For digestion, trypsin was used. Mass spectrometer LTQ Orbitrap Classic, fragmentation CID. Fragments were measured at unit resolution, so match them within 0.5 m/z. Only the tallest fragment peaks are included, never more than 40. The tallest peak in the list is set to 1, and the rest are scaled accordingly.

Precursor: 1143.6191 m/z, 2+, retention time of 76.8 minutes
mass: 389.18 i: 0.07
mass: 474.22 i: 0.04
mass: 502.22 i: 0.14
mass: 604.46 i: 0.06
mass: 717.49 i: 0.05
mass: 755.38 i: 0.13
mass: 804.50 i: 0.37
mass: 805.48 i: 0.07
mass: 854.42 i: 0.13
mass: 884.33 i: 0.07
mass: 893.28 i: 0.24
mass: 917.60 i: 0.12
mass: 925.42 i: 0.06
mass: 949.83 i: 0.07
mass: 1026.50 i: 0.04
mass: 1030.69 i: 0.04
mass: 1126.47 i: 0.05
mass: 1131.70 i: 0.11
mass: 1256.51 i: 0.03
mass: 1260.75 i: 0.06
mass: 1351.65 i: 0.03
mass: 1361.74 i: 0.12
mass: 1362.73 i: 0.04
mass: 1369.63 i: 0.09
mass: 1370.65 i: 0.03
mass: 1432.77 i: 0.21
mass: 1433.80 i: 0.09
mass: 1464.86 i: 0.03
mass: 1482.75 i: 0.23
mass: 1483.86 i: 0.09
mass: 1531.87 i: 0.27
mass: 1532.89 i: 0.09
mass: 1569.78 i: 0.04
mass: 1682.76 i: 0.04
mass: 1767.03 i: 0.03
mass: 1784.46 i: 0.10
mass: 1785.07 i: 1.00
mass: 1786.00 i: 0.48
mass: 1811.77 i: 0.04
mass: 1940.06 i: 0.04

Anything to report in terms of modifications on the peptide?
No, none to report.

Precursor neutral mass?
It comes to 2285.224 Da, via (m/z − 1.00728) × 2.

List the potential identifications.
1. MQEIPGVVATETLISLEQSIK: high

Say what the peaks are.
389.18  b3
474.22  a4
502.22  b4
604.46  y5
717.49  y6
755.38  b7
804.50  y7
805.48  y7 isotope
854.42  b8
893.28  y17²⁺
917.60  y8
925.42  b9
949.83  y18²⁺
1026.50  b10
1030.69  y9
1131.70  y10
1256.51  b12
1260.75  y11
1351.65  b13-H2O
1361.74  y12
1362.73  y12 isotope
1369.63  b13
1370.65  b13 isotope
1432.77  y13
1433.80  y13 isotope
1464.86  b14-H2O
1482.75  b14
1483.86  b14 isotope
1531.87  y14
1532.89  y14 isotope
1569.78  b15
1767.03  y17-H2O
1785.07  y17
1786.00  y17 isotope
1940.06  b18